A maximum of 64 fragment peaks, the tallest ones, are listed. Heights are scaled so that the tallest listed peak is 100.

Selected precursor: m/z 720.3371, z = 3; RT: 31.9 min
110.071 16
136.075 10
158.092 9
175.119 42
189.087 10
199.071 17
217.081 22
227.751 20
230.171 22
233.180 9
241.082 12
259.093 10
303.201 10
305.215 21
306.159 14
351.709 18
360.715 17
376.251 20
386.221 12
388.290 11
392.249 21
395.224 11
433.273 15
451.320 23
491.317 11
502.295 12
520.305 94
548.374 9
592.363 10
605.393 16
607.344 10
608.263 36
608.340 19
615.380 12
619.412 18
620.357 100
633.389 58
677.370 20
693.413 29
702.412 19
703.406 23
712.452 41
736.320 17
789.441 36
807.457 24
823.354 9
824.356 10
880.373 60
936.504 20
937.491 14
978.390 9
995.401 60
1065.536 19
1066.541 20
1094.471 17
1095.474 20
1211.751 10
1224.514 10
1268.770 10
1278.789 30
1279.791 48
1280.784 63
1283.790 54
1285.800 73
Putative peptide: (+304.21)-AGSISSEEVDGSQGNMMR (secure, 99%)
Modifications: a TMTpro tag on the N-terminus | Formula: C79[13C]7H144N24[15N]2O34S2 | Calculated monoisotopic mass: 2157.9955 Da | Precursor error: -2.8 ppm | Matched intensity: 42% | Bond coverage: 13 of 17 | Protein's organism: Homo sapiens | Neutral mass: 2157.989 Da | Stretches of unproven order: G14-M16
Fragment assignments: 175.119 [y_1] | 306.159 [y_2] | 608.263 [y_5] | 736.320 [y_6] | 823.354 [y_7] | 880.373 [y_8] | 995.401 [y_9] | 1094.471 [y_10] | 376.251 [b_1] | 433.273 [b_2] | 520.305 [b_3] | 633.389 [b_4] | 807.457 [b_6] | 1065.536 [b_8] | 158.092 [y_1-17] | 502.295 [b_3-18] | 615.380 [b_4-18] | 702.412 [b_5-18] | 789.441 [b_6-18] | 605.393 [a_4] | 305.215 [tag ion] | 1066.541 [b_8 iso1] | 1095.474 [y_10 iso1]

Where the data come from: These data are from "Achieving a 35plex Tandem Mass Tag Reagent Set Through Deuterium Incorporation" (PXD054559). The sample was prepared from Homo sapiens. Protein cleavage by trypsin. Fragmented by HCD.